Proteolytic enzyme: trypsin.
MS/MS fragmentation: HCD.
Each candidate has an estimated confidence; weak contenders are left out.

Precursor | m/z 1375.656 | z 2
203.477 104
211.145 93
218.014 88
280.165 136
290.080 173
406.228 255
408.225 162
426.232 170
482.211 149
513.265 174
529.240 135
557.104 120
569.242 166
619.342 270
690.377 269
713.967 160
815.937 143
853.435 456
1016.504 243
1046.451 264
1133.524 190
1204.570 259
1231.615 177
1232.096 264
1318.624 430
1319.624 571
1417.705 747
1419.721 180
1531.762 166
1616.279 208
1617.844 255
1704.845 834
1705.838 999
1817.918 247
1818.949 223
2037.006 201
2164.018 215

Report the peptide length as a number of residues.
25 residues.

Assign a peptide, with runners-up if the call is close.
1. EC(+57.02)PLSQSMISSIVNSTYYANVSATK 0.99

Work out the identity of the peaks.
211.145 internal-PL | 290.080 b2 | 406.228 y4 | 426.232 internal-PLSQ | 482.211 b4-H2O | 513.265 internal-PLSQS | 569.242 b5-H2O | 619.342 y6 | 690.377 y7 | 853.435 y8 | 1016.504 y9 | 1046.451 b9 | 1204.570 y11 | 1318.624 y12 | 1319.624 y12 M+1 | 1417.705 y13 | 1704.845 y16 | 1705.838 y16 M+1 | 1817.918 y17 | 2164.018 y20

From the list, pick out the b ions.
b2 and b9.

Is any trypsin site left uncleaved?
Zero missed sites.

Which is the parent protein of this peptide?
DNA-binding protein SATB2 (SATB2, Q9UPW6), residues 194 to 218.

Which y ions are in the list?
y4, y6, y7, y8, y9, y11, y12, y13, y16, y17 and y20.